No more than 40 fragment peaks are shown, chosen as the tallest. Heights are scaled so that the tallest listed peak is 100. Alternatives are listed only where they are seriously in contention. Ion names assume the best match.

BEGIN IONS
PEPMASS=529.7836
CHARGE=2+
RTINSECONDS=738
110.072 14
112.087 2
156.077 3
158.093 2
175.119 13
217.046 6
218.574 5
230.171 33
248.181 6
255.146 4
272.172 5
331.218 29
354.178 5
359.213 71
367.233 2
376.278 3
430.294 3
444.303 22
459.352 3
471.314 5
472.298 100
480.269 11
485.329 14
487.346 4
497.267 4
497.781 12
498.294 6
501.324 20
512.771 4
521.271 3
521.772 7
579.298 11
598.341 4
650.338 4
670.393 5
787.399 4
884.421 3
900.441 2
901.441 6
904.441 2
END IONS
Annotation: 175.119 y1, 272.172 y2, 480.269 y4, 579.298 b3, 650.338 b4, 787.399 b5, 158.093 y1-NH3, 255.146 y2-NH3, 521.271 parent-NH3 2+, 110.072 imm. H, 112.087 imm. R-NH3, 230.171 tag ion
Best candidate: (tmt)-SFDAHPR
Confidence in the match: fairly confident, 95%
Modifications: a TMT 6/10/11-plex tag on the N-terminus
Molecular formula: C44[13C]4H72N13[15N]O13
Monoisotopic mass: 1057.5508 Da
Precursor mass error: +1.8 ppm
Explained intensity: 23%
Bonds covered: 4 of 6
Measured neutral mass: 1057.553 Da
Residues the ladder does not order: S1-D3

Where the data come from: This one is from Rattus norvegicus. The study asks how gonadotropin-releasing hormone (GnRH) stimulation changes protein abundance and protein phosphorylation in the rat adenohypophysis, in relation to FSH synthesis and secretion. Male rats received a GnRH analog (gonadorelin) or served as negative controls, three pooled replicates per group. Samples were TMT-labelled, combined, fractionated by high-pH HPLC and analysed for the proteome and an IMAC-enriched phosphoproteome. Conditions of this sample: material: adenohypophysis; multiplexed conditions: negative control and GnRH (gonadorelin) treated. Enzyme used for proteolysis: trypsin. Tandem mass spectra were obtained on Q Exactive HF by means of HCD fragmentation.